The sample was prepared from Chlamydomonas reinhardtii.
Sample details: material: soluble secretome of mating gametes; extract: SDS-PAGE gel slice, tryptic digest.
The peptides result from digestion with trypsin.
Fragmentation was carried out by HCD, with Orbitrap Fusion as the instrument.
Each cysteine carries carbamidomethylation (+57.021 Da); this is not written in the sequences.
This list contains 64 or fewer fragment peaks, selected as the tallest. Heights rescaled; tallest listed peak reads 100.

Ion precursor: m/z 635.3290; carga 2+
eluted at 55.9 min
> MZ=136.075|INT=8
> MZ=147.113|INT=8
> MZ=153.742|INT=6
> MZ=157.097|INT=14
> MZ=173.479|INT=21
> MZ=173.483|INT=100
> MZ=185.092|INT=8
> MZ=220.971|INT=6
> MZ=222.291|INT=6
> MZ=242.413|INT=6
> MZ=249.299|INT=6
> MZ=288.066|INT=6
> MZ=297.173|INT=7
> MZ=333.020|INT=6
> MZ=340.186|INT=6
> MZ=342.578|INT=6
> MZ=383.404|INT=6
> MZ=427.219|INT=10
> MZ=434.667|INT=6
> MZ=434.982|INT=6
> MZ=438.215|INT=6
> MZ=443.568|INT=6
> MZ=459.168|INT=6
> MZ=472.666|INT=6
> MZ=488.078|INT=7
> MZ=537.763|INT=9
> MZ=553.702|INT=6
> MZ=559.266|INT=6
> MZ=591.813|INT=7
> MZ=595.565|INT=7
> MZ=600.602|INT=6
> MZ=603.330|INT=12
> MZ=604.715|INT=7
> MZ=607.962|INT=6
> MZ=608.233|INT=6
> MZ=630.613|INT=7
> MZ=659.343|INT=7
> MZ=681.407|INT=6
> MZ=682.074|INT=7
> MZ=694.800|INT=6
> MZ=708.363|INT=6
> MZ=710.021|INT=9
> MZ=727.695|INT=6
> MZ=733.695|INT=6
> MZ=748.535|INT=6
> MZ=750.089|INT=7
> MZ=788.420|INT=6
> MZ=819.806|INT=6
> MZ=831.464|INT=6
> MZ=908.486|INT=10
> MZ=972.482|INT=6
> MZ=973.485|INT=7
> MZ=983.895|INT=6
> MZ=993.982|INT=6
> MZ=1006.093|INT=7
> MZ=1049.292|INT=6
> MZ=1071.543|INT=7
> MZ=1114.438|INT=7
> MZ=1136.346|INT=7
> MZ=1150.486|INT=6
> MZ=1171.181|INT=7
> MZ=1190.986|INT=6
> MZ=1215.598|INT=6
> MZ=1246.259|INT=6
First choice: SPLEIM(ox)DHALK
Estimated probability: 90%
Calculated mass: 1268.6435 Da; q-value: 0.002; Observed mass: 1268.643 Da
Identified fragments:
  157.097 a2
  603.330 p-CH4SO++
  908.486 y8-CH4SO
  427.219 b4
  147.113 y1
  185.092 b2
  591.813 y10++
  973.485 y8 isotope
  972.482 y8